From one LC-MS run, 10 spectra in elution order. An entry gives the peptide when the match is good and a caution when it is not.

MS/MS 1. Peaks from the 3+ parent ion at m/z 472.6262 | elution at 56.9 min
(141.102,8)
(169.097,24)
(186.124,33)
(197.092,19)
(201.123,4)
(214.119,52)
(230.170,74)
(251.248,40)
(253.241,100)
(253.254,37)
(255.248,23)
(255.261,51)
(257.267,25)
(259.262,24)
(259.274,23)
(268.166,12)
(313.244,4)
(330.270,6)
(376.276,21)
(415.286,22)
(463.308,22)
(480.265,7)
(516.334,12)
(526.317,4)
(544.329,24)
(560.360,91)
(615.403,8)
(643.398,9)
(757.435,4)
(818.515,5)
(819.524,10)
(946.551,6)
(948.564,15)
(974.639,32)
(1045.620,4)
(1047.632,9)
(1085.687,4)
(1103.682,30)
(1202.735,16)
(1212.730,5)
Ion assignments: 186.124: a2+ | 197.092: b2-NH3+ | 214.119: b2+ | 230.170: intact tag | 376.276: y1+ | 463.308: y2+ | 526.317: int EGK[+229.1629]-H2O | 544.329: int EGK[+229.1629] | 560.360: y3+ | 643.398: int VEGK[+229.1629] | 974.639: y5+ | 1103.682: y6+
Suggested sequence: VNVEGK[+229.1629]PSK[+229.1629]
Probability correct: 0.99
Formula: C57[13C]8H112N14[15N]2O18; Monoisotopic mass: 1414.8550 Da; Backbone bonds with an ion: 6 of 8; Order not shown by the fragments: V1-N2, G5-K6

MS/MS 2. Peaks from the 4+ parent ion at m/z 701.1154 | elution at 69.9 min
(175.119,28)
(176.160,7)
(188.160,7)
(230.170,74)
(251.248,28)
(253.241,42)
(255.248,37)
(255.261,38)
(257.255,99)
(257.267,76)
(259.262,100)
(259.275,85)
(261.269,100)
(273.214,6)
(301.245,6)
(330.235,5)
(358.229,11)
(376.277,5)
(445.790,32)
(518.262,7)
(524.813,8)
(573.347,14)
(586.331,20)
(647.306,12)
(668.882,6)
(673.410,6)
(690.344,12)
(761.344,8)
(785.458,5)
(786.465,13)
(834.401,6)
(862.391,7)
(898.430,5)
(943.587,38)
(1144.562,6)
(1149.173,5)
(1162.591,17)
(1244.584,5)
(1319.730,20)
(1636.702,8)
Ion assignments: 175.119: y1+ | 230.170: intact tag | 330.235: a1+ | 358.229: b1+ | 518.262: b2+ | 586.331: y5+ | 647.306: b3+ | 761.344: b4+ | 834.401: a5+ | 862.391: b5+ | 943.587: y6+ | 1319.730: y9+
Suggested sequence: [+229.1629]-QC[+57.0215]ENTM[+15.9949]K[+229.1629]N[+0.9840]NFDK[+229.1629]PNTVR with an M+1 precursor
Probability correct: 0.85
Could also be: none of these [0.15]
Formula: C109[13C]12H197N30[15N]3O38S2; Monoisotopic mass: 2799.4252 Da; Backbone bonds with an ion: 9 of 16; Order not shown by the fragments: M6-N8, N9-D11, P13-V16

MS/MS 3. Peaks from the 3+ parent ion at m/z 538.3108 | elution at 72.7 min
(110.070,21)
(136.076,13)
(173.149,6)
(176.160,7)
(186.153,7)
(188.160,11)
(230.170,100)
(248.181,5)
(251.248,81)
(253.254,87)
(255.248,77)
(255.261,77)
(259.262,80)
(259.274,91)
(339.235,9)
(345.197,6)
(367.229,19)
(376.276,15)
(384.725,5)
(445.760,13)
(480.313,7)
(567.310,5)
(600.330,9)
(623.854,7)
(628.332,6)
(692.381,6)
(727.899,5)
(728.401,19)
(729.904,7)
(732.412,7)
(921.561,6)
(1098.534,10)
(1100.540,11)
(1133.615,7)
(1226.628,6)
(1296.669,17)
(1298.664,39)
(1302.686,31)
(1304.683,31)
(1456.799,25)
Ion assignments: 110.070: imm. H | 230.170: intact tag | 339.235: a1+ | 367.229: b1+ | 376.276: y1+ | 384.725: y5++ | 480.313: b2+ | 567.310: y8++ | 623.854: y9++ | 1133.615: y8+
Suggested sequence: [+229.1629]-HIHVEGIAEK[+229.1629] with a sodium ion in place of a proton (+21.982 Da) (unlocalised)
Probability correct: 0.30
Could also be: none of these [0.70]

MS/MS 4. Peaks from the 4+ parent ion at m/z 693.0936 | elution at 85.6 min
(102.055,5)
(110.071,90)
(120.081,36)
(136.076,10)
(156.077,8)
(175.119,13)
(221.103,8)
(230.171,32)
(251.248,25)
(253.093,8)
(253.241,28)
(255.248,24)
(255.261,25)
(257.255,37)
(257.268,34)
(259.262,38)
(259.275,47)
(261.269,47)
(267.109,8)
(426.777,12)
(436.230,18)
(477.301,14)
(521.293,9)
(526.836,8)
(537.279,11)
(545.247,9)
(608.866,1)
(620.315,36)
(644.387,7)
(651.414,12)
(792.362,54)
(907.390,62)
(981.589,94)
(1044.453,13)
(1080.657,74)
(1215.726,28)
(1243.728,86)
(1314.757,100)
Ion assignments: nothing assigned
Suggested sequence: unidentified

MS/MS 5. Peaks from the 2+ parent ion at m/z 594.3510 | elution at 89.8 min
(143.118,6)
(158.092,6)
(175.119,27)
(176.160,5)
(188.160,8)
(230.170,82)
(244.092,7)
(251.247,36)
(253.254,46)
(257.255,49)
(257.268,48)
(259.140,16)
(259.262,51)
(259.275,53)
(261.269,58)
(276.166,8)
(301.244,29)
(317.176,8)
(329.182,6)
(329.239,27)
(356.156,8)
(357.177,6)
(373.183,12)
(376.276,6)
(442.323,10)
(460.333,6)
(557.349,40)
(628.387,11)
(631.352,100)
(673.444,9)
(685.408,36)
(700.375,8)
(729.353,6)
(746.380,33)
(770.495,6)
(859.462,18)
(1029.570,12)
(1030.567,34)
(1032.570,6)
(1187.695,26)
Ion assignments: 158.092: y1-NH3+ | 175.119: y1+ | 230.170: intact tag | 244.092: int N[+0.9840]AG | 259.140: y2-NH3+ | 276.166: y2+ | 301.244: a1+ | 329.182: int INT | 329.239: b1+ | 357.177: int LN[+0.9840]AG | 373.183: y3-NH3+ | 442.323: b2+ | 557.349: b3+ | 628.387: b4+ | 631.352: y6+ | 685.408: b5+ | 729.353: y7-NH3+ | 746.380: y7+ | 859.462: y8+ | 1187.695: parent+
Suggested sequence: [+229.1629]-VLN[+0.9840]AGINTR
Probability correct: 0.99
Formula: C48[13C]4H91N14[15N]O16; Monoisotopic mass: 1186.6873 Da; Backbone bonds with an ion: 7 of 8; Order not shown by the fragments: I6-N7

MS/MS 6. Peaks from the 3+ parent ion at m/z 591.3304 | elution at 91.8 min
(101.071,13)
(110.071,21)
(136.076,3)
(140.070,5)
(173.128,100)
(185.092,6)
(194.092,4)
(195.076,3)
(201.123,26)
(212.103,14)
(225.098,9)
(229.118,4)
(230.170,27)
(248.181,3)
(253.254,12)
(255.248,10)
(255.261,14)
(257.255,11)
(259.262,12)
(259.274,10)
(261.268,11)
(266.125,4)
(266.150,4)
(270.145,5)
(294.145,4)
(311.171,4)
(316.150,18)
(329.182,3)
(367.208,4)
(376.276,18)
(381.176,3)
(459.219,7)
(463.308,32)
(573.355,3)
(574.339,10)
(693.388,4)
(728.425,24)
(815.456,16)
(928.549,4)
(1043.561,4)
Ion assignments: 101.071: imm. Q | 110.071: imm. H | 173.128: a2+ | 201.123: b2+ | 225.098: int SH | 229.118: int LD | 230.170: intact tag | 266.125: int HQ | 311.171: b3-H2O+ | 316.150: int SLD | 329.182: b3+ | 376.276: y1+ | 463.308: y2+ | 573.355: y3-H2O+ | 574.339: y3-NH3+ | 728.425: y4+ | 815.456: y5+ | 928.549: y6+ | 1043.561: y7+
Suggested sequence: SIQTVSLDLSHQSK[+229.1629]
Probability correct: 0.99
Formula: C73[13C]4H131N20[15N]O26; Monoisotopic mass: 1770.9679 Da; Backbone bonds with an ion: 8 of 13; Order not shown by the fragments: S1-I2, T4-L7, H11-Q12

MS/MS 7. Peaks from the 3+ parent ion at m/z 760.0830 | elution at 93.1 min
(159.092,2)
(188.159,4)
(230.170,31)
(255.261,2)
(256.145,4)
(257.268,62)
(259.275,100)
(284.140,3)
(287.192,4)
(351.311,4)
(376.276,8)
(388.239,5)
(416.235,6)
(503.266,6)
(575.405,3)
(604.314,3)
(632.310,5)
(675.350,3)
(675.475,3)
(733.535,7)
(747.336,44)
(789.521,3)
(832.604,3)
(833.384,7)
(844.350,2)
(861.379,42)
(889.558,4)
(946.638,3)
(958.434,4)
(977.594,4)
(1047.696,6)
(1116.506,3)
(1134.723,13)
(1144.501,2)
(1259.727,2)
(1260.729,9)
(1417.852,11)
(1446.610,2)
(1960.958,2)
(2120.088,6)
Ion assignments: nothing assigned
Suggested sequence: unassigned

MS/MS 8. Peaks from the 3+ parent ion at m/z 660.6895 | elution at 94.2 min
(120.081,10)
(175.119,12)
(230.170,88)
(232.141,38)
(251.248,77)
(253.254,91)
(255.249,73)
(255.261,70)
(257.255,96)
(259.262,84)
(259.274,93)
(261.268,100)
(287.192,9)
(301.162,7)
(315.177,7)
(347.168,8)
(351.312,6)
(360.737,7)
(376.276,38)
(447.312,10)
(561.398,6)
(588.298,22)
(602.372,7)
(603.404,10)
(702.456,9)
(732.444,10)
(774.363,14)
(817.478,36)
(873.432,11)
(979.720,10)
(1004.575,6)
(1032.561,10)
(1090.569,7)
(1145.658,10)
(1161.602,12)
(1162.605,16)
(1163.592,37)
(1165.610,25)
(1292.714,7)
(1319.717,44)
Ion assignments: 120.081: imm. F | 175.119: y1+ | 230.170: intact tag | 232.141: y2+ | 347.168: y3+ | 702.456: b2+ | 817.478: b3+ | 1145.658: b6+ | 1163.592: y10+ | 1292.714: b7+
Suggested sequence: [+229.1629]-K[+229.1629]DN[+0.9840]SQLFINNN[+0.9840]GR
Probability correct: 0.65
Could also be: none of these [0.35]

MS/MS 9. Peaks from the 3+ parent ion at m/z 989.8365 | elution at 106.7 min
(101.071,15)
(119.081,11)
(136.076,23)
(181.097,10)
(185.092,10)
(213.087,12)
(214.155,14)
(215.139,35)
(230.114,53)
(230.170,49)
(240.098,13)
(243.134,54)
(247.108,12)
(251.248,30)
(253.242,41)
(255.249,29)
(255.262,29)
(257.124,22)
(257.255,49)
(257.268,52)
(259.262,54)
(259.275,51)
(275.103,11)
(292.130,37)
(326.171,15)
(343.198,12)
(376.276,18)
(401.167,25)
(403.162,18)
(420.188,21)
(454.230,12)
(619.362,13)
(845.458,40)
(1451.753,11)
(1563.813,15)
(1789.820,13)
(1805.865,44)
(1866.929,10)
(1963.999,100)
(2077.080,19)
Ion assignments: 101.071: imm. Q | 136.076: imm. Y | 215.139: a2+ | 230.170: intact tag | 243.134: b2+ | 326.171: b3-H2O+ | 376.276: y1+ | 401.167: int PSSE | 420.188: int QYQ | 454.230: b4-H2O+ | 619.362: y3+ | 845.458: y5+ | 1866.929: y14+ | 1963.999: y15+ | 2077.080: y16+
Suggested sequence: LETQYQQLPSSEITFSNRPENEK[+229.1629]
Probability correct: 0.90
Formula: C126[13C]4H204N33[15N]O45; Monoisotopic mass: 2966.4824 Da; Backbone bonds with an ion: 7 of 22; Order not shown by the fragments: L1-E2, T3-Q7, S10-R18, P19-E20, N21-E22

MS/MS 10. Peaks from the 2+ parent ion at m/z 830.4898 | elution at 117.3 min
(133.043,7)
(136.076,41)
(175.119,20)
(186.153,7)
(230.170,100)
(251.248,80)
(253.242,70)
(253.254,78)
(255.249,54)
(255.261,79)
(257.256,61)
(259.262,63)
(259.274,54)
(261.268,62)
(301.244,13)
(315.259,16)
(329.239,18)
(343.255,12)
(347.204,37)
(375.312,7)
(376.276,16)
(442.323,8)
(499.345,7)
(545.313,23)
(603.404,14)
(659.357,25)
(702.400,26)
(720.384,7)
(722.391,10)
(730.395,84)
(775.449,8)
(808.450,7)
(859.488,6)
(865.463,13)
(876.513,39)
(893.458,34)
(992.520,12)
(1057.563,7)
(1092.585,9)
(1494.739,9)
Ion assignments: 230.170: intact tag | 301.244: a1+ | 329.239: b1+ | 376.276: y1+ | 442.323: b2+ | 499.345: b3+ | 603.404: y3+ | 775.449: y5+
Suggested sequence: [+229.1629]-VIGASIDGN[+0.9840]NIK[+229.1629]
Probability correct: 0.65
Could also be: none of these [0.35]

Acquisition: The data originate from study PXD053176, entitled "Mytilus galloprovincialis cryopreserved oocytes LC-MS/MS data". The analysed material came from Mytilus galloprovincialis. The sample was digested using trypsin. The mass spectrometer was LTQ Orbitrap Elite.